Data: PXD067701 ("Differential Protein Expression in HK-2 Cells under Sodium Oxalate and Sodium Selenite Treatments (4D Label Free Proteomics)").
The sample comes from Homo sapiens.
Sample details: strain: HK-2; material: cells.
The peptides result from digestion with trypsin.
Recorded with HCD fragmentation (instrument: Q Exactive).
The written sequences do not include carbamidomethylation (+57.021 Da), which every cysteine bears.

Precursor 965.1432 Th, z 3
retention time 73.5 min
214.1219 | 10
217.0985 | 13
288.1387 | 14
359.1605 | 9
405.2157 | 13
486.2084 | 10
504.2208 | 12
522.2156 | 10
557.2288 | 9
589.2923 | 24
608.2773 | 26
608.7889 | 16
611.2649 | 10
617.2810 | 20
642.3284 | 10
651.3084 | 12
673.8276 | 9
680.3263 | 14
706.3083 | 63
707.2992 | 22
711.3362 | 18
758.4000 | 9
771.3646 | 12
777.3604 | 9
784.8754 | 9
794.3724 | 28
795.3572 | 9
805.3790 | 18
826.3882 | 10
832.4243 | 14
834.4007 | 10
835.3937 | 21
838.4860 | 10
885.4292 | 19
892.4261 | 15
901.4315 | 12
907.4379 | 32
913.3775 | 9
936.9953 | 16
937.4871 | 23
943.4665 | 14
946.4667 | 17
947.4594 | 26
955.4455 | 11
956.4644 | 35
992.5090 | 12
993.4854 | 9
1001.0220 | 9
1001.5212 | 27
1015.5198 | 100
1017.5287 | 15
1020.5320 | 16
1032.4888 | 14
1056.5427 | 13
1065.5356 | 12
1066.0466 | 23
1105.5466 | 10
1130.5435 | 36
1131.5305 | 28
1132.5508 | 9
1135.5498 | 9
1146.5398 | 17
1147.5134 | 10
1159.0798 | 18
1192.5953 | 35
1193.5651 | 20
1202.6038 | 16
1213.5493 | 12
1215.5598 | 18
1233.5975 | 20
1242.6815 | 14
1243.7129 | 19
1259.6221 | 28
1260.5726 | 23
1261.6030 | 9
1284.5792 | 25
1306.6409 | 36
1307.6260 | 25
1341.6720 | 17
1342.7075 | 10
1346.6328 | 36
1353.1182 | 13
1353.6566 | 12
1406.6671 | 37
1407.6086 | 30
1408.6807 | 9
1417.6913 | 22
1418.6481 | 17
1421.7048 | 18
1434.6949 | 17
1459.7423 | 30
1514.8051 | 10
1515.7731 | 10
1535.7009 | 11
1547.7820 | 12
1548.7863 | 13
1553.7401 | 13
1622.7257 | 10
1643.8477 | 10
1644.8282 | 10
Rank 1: IRQEDENFNSLLQNGDILNSSTEEK
Match probability: 90%
Modifications: none
Elemental formula: C120H193N35O48
Mass error: +11.8 ppm
Bond coverage: 15 of 24
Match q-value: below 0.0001
Organism: Homo sapiens
Observed mass: 2892.408 Da
Stretches of unproven order: I1-D5, S20-K25
Peaks accounted for: [(680.3263, "y6"), (794.3724, "y7"), (907.4379, "y8"), (1020.5320, "y9"), (1135.5498, "y10"), (1192.5953, "y11"), (1306.6409, "y12"), (1434.6949, "y13"), (1547.7820, "y14"), (642.3284, "b5"), (771.3646, "b6"), (885.4292, "b7"), (1032.4888, "b8"), (1146.5398, "b9"), (617.2810, "b10(2+)"), (1346.6328, "b11"), (673.8276, "b11(2+)"), (1459.7423, "b12"), (288.1387, "y5-H2O(2+)"), (1643.8477, "y15-NH3"), (1215.5598, "b10-H2O"), (608.2773, "b10-H2O(2+)"), (1548.7863, "y14 iso1")]